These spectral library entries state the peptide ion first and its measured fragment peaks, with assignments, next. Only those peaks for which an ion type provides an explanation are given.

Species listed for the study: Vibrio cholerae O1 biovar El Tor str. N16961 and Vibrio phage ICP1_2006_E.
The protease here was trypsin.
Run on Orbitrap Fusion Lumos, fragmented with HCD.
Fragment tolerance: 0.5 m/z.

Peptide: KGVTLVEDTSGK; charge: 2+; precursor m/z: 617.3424
129.1 999 y1-H2O
147.1 351 y1
168.1 146 b2-H2O
169.1 223 b2-NH3
186.1 389 b2
204.1 422 y2
257.1 234 a3
268.1 164 b3-NH3
285.1 207 b3
291.0 532 y3
368.2 131 b4-H2O or y7²⁺
374.1 130 y4-H2O
392.1 379 y4
507.1 167 y5
636.1 238 y6
735.3 175 y7
949.4 137 y9
Certainty: confident, 99%